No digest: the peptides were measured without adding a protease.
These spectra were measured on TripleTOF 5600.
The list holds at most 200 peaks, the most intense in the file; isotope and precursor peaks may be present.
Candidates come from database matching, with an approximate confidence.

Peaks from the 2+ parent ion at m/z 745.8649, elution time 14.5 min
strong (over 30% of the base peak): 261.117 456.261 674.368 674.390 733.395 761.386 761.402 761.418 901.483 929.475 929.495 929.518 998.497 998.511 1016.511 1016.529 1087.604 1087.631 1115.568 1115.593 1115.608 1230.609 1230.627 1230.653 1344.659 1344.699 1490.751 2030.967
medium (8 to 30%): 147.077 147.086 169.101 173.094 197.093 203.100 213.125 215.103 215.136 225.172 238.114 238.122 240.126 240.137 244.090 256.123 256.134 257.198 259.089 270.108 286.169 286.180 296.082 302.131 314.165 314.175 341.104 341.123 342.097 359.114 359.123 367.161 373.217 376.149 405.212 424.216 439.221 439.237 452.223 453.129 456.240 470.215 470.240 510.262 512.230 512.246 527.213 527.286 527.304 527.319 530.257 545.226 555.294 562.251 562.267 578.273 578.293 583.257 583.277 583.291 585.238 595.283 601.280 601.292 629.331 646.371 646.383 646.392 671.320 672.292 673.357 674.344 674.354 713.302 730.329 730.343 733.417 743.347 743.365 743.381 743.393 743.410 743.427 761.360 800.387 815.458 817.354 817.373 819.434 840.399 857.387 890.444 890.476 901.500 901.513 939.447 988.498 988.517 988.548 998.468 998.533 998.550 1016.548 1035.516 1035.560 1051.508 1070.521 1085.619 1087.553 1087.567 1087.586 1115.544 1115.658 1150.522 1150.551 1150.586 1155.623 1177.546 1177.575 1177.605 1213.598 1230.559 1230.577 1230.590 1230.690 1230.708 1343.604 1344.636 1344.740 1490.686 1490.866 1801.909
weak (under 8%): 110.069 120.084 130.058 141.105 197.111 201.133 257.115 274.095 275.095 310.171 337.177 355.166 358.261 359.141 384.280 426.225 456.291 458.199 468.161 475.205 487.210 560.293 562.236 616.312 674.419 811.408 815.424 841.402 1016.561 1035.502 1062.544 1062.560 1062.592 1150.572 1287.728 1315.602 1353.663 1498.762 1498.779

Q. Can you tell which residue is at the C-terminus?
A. Glutamine (Q).

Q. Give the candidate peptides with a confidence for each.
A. RIADAFSPASVDNQ, firm

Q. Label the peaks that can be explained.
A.
  147.077 y1
  261.117 y2
  376.149 y3
  562.251 y5
  730.343 y7
  817.373 y8
  1150.522 y11
  456.261 b4
  527.286 b5
  674.368 b6
  761.402 b7
  929.475 b9
  1016.511 b10
  1115.593 b11
  1230.609 b12
  1344.659 b13
  244.090 y2-NH3
  359.114 y3-NH3
  458.199 y4-NH3
  545.226 y5-NH3
  713.302 y7-NH3
  439.237 b4-NH3
  510.262 b5-NH3
  743.381 b7-H2O
  456.240 b9-H2O²⁺
  998.511 b10-H2O
  1213.598 b12-NH3
  646.371 a6
  901.500 a9
  120.084 Imm-F

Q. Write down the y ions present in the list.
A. y1, y2, y3, y5, y7, y8 and y11.